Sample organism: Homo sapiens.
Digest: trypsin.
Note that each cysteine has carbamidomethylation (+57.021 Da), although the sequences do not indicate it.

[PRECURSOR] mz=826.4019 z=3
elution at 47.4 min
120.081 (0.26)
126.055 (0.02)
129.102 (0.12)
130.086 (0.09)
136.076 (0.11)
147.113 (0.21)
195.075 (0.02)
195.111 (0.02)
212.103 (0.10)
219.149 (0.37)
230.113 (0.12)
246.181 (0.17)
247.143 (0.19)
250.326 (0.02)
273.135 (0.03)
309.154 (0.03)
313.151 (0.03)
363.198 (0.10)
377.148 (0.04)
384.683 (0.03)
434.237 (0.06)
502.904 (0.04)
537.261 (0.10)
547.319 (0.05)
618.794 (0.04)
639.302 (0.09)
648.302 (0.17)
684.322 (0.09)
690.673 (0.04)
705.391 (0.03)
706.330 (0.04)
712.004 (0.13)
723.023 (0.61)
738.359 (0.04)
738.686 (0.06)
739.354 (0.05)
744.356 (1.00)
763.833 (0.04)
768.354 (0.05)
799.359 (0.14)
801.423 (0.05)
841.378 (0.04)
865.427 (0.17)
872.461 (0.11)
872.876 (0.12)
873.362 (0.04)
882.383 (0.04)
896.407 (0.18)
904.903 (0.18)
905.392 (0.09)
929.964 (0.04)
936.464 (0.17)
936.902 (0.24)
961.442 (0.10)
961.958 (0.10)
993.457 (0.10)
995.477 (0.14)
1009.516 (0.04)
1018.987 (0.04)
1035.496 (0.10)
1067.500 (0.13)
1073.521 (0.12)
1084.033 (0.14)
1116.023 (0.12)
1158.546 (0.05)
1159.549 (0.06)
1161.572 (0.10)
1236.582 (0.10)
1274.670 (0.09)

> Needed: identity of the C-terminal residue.
K, lysine.

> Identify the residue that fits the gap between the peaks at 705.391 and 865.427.
Delta = 160.036; match: cysteine (C) with carbamidomethylation (residue mass 160.031).

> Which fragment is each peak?
147.113 y1, 246.181 y2, 705.391 y6, 865.427 y7, 936.464 y8, 1073.521 y9, 537.261 y9++, 1236.582 y10, 618.794 y10++, 961.958 y16++, 1018.987 y17++, 1067.500 y18++, 712.004 y18+++, 1116.023 y19++, 744.356 y19+++, 247.143 b2, 129.102 y1-H2O, 130.086 y1-NH3, 801.423 y7-CH4SO, 872.461 y8-CH4SO, 1009.516 y9-CH4SO, 1084.033 y19-CH4SO++, 639.302 b6-NH3, 219.149 a2, 309.154 internal PPN, 313.151 internal PNT, 120.081 immonium F, 136.076 immonium Y

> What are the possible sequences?
VFPPNTTQEQVYHACAM[Oxidation]QIVK (99%)